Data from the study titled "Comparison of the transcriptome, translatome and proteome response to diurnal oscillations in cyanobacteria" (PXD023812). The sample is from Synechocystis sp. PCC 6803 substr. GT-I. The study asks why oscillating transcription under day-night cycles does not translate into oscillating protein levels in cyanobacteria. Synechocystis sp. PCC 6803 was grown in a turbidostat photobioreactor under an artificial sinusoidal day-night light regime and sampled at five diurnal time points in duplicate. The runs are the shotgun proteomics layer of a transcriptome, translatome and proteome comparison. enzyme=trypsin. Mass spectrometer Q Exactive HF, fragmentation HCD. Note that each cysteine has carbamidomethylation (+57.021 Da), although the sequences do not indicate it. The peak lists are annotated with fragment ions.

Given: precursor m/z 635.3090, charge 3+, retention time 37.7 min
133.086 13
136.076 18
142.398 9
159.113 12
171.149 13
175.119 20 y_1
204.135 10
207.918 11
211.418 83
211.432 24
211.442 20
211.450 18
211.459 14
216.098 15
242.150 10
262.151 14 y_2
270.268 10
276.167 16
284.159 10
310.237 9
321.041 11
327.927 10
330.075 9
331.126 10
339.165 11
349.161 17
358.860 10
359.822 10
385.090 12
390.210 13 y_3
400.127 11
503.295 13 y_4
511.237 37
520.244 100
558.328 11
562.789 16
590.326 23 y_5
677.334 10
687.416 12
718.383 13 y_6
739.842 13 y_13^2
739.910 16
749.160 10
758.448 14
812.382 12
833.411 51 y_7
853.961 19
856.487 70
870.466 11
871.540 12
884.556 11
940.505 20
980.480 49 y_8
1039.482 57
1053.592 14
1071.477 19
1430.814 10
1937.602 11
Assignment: GVPTAPSNEAFDQSLQSR
Est. probability: 99%
Modifications: none; Formula: C80H126N24O30; Monoisotopic mass: 1902.9072 Da; Share of listed intensity explained: 19%; Bonds covered: 9 of 17; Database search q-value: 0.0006; Source protein: Slr0065 protein (slr0065, Q55157); Location: 148-165; Precursor neutral mass: 1902.905 Da